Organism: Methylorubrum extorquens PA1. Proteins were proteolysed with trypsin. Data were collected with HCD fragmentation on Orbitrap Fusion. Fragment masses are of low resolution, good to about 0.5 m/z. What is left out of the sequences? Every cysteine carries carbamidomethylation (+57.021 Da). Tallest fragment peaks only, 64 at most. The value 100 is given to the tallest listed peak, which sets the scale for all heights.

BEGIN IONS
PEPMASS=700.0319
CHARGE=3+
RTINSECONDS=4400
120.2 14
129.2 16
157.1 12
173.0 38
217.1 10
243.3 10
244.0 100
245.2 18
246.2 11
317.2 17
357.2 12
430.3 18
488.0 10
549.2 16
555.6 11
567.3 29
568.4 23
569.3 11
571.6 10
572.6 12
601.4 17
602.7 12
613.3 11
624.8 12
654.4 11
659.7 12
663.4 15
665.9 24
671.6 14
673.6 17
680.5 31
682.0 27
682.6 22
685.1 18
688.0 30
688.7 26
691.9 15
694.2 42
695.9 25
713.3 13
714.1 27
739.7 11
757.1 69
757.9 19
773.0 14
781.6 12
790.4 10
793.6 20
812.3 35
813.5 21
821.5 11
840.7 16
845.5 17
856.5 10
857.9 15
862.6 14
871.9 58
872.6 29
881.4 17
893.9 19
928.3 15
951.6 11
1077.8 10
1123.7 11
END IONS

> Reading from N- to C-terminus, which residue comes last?
The residue is arginine (R).

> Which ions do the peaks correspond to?
y3 +AAR: 317.2
y4 +L: 430.3
y5 +H: 567.3
y6 +L: 680.5
y7 +I: 793.6
y13^2+: 713.3
y14^2+ +S: 757.1
y16^2+ +TQ: 871.9
y17^2+ +I: 928.3
b2 +DG: 173.0
b3 +A: 244.0
b4 +I: 357.2
y1-18: 157.1
precursor-18^3+: 694.2

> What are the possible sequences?
DGAITQSTSDTEVILHLAAR
Estimated probability: 0.99

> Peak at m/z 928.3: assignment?
m/z 928.3 corresponds to y17^2+, i.e. the last 17 residues (ITQSTSDTEVILHLAAR), charge 2+.

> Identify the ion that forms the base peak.
m/z 244.0: b3, the first 3 residues (DGA), charge 1+.

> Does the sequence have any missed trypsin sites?
The peptide contains none.

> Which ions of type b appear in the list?
b2, b3 and b4.